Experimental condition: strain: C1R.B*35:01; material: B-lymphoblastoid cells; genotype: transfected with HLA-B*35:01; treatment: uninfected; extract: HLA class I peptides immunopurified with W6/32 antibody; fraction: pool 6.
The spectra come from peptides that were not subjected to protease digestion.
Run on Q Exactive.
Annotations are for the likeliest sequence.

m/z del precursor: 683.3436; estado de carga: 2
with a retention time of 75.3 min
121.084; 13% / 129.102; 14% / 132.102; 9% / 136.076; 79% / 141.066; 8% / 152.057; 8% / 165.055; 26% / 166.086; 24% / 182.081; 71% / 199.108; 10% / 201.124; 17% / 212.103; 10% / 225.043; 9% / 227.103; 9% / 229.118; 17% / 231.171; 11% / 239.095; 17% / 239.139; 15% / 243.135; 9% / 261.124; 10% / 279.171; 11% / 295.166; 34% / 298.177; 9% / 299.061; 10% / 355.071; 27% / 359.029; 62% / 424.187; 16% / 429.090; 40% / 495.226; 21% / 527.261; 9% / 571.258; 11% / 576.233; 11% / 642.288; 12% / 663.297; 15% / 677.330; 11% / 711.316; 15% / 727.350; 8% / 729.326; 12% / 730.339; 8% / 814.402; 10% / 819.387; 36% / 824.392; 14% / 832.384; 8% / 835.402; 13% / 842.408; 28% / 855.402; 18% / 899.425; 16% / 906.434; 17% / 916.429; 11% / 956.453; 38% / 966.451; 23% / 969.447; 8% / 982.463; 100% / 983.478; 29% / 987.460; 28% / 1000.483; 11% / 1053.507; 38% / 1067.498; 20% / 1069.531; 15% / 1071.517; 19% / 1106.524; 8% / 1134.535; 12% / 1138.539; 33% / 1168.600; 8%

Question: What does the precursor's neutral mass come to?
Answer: 1364.673 Da, obtained as 2 × (m/z − 1.00728).

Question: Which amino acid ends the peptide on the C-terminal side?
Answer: Tyrosine (Y)

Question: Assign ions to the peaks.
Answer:
y1+	182.081
y2+	295.166
b4+	571.258
b5+	642.288
b6+	729.326
b7+	842.408
b8+	899.425
b9+	1000.483
b10+	1071.517
b6-H2O+	711.316
b7-H2O+	824.392
b9-H2O+	982.463
b10-H2O+	1053.507
int(PYY)	424.187
int(PYYA)	495.226
immonium Y	136.076

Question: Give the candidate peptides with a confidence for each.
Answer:
* FPYYASLGTALY (very high, 99%)

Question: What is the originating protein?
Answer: Protein mono-ADP-ribosyltransferase PARP14 (PARP14, Q460N5), residues 298 to 309.

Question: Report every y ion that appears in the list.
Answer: y1 and y2.

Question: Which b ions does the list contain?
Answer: b4, b5, b6, b7, b8, b9 and b10.

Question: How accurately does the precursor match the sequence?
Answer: With a calculated m/z of 683.3399, the error comes to +5.4 ppm.